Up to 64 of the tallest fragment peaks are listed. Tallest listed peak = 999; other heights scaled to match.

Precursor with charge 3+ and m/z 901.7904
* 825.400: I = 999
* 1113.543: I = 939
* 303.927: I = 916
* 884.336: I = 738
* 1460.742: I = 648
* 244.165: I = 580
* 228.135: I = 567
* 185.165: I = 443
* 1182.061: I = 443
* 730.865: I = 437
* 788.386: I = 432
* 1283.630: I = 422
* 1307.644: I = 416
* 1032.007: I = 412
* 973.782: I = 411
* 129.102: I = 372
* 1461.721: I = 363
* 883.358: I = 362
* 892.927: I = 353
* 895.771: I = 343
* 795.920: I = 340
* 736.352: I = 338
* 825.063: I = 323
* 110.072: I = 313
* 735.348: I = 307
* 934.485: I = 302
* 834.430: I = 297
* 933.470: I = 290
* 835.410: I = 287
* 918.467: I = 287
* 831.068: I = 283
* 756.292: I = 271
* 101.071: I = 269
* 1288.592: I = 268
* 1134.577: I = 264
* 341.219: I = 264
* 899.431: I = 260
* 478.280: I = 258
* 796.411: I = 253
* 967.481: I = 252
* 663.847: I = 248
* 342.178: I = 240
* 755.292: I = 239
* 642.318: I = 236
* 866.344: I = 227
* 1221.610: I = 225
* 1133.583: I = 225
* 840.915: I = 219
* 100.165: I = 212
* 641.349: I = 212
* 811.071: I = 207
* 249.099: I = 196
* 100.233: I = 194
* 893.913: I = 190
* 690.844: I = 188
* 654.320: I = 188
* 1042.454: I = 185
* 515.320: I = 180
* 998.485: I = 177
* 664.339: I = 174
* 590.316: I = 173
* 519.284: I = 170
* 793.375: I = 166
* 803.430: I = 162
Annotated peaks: y2 +PK 244.17, y5 +TSS 519.28, y6 +A 590.32, y8 +NV 803.43, y9 +D 918.47, y11 +SK 1133.58, y13 +SS 1307.64, y13^2 654.32, y16^2 +LGI 795.92, y19^2 +EVD 967.48, y20^2 +E 1032.01, y22^2 +HY 1182.06, y22^3 788.39, y23^3 +Q 831.07, b3 +VIQ 341.22, b4 +H 478.28, b5 +Y 641.35, b7 +EE 899.43, b8 +V 998.49, b9 +D 1113.54, b11 +LG 1283.63, b11^2 642.32, y1-18 129.10, y15-17 1460.74, y15-17^2 730.87, b21-18^2 1134.58, b23-18^2 1221.61, a2 185.17, precursor-18^3 895.77, immonium Q 101.07, immonium H 110.07
Candidate: VIQHYEEVDLGISSSKDNVATSSPK
Chance of being right: 0.99
Modifications: none | Chemical formula: C116H187N31O43 | Error: +3.5 ppm | Intensity explained: 49% | Bond coverage: 16 of 24 | Protein's organism: Mus musculus | Observed mass: 2702.349 Da | Residues the ladder does not order: V1-I2, L10-G11, S15-K16, N18-V19, T21-S23, P24-K25

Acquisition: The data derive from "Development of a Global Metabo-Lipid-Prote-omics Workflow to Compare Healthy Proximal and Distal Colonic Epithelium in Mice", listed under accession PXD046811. The sample was taken from Mus musculus. Recorded for this sample: genotype: wild type; health: healthy. Enzymatic digestion was performed using trypsin. Instrument = Q Exactive HF-X; fragmentation = HCD.